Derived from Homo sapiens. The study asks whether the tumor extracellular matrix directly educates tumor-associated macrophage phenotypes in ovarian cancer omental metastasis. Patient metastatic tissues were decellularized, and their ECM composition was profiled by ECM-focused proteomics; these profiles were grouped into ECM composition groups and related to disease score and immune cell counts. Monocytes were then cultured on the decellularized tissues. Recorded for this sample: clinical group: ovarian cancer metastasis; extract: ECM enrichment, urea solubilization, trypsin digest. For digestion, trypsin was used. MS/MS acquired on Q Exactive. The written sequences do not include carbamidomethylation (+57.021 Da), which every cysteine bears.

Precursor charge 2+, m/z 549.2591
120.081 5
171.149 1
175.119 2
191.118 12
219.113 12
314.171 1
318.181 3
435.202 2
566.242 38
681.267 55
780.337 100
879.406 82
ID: AFVVDMMER, high
Modified residues: none
Monoisotopic mass: 1096.5045 Da
Precursor error: -0.8 ppm
Intensity explained: 100%
Backbone bonds with an ion: 6 of 8
Protein: von Willebrand factor (VWF, P04275)
Protein positions: 1298-1306
Protein's organism: Homo sapiens
Measured neutral mass: 1096.504 Da
Stretches of unproven order: A1-F2, M7-E8
Annotation: 780.337 [y6+], 879.406 [y7+], 681.267 [y5+], 566.242 [y4+], 219.113 [b2+], 191.118 [a2+], 120.081 [imm. F], 318.181 [b3+], 435.202 [y3+], 175.119 [y1+], 314.171 [int. VVD]